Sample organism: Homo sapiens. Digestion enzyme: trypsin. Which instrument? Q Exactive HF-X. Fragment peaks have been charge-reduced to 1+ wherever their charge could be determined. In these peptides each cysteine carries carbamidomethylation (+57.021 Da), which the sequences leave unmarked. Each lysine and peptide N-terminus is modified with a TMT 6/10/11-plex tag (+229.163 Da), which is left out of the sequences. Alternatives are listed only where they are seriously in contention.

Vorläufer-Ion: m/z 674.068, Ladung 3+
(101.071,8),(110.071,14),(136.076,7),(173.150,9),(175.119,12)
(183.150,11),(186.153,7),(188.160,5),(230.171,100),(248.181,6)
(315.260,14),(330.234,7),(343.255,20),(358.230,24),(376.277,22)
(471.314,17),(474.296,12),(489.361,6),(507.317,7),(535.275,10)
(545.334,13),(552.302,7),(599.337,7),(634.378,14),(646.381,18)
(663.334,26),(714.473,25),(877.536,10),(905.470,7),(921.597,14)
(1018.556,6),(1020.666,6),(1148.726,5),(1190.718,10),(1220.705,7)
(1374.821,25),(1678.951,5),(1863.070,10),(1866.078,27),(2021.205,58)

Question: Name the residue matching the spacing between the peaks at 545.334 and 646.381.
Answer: For a gap of 101.047, the match is threonine (T), with residue mass 101.048.

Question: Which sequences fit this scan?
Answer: IMATPEQVGKMK (very high, 99%)

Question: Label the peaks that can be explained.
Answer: 376.28 y1 +K | 507.32 y2 +M | 921.60 y4 +GK | 1020.67 y5 +V | 1148.73 y6 +Q | 1374.82 y8 +PE | 343.26 b1 +I | 474.30 b2 +M | 545.33 b3 +A | 646.38 b4 +T | 315.26 a1 | 101.07 imm(Q) | 230.17 whole tag